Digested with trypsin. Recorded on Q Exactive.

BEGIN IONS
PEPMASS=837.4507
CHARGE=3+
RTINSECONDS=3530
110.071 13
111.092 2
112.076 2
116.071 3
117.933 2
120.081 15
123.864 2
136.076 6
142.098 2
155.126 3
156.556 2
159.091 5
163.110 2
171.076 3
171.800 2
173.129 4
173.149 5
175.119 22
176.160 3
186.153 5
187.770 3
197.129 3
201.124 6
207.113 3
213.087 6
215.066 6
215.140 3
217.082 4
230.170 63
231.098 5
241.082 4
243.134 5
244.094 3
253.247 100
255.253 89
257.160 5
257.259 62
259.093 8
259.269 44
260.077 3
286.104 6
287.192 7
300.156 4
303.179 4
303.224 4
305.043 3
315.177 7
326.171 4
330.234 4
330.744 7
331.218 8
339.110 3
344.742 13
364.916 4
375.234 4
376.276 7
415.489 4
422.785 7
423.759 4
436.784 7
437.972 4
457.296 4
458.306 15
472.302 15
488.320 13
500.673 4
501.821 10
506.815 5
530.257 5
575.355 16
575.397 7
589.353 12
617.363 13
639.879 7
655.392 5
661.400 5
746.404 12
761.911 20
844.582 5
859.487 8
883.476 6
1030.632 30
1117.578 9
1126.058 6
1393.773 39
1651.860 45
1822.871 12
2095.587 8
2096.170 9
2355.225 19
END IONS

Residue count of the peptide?
Length: 18 residues.

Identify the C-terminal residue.
The residue is arginine (R).

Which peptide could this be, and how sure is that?
#1 [+229.1629]-TK[+229.1629]PSASFTDEEIEELTVR (0.99)

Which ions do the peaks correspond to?
175.119: y(1)+ +R
375.234: y(3)+ +TV
488.320: y(4)+ +L
617.363: y(5)+ +E
746.404: y(6)+ +E
859.487: y(7)+ +I
1117.578: y(9)+ +EE
1822.871: y(16)+
331.218: b(1)+ +[+229.1629]-T
344.742: b(2)++ +K[+229.1629]
436.784: b(4)++ +PS
472.302: b(5)++ +A
1030.632: b(6)+ +S
589.353: b(7)++ +F
639.879: b(8)++ +T
1393.773: b(9)+ +D
761.911: b(10)++ +E
1651.860: b(11)+ +E
257.160: y(2)-NH3+
506.815: b(6)-H2O++
303.224: a(1)+
120.081: immonium F
230.170: cleaved tag